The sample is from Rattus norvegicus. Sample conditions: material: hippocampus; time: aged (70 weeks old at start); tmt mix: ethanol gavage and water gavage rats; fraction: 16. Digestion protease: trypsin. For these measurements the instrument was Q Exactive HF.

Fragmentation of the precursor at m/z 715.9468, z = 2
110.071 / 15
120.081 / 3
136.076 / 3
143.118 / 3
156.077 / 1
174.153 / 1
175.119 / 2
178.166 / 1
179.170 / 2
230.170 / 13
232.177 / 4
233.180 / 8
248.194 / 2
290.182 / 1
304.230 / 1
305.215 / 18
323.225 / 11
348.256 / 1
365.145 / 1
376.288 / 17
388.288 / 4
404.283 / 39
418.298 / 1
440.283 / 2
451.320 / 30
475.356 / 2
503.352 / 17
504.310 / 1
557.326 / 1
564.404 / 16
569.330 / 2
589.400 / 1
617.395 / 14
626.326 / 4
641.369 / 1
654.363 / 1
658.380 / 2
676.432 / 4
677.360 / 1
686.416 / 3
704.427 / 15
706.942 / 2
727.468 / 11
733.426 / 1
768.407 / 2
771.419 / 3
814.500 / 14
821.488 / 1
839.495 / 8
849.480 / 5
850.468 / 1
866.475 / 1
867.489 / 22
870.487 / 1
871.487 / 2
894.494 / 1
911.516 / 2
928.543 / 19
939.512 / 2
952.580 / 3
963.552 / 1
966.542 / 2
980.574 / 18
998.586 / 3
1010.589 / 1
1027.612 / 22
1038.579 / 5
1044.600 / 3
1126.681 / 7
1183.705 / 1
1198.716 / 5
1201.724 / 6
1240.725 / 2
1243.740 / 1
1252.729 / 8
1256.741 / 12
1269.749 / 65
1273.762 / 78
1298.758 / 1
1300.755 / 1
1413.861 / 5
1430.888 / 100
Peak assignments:
* 451.32 = y1
* 564.40 = y2
* 727.47 = y3
* 814.50 = y4
* 928.54 = y5
* 1027.61 = y6
* 404.28 = b1
* 503.35 = b2
* 617.40 = b3
* 704.43 = b4
* 867.49 = b5
* 980.57 = b6
* 911.52 = y5-NH3
* 1010.59 = y6-NH3
* 686.42 = b4-H2O
* 849.48 = b5-H2O
* 850.47 = b5-NH3
* 963.55 = b6-NH3
* 376.29 = a1
* 475.36 = a2
* 589.40 = a3
* 676.43 = a4
* 839.50 = a5
* 952.58 = a6
* 706.94 = precursor-H2O++
* 1430.89 = precursor
* 365.15 = int NSY
* 136.08 = immonium Y
* 305.22 = cleaved tag
Interpretation: (tmtpro)-VVNSYLK(tmtpro)
How sure: 0.99
Modified residues: a TMTpro tag on the N-terminus and a TMTpro tag on K7
Calculated mass: 1429.8790 Da
Explained intensity: 57%
Bonds covered: 6 of 6
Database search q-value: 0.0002
Protein match: ATP-binding cassette sub-family A member 2 (Abca2, Q9ESR9)
Position in protein: 1937-1943
Protein's organism: Rattus norvegicus
Precursor neutral mass: 1429.879 Da
Stretches of unproven order: none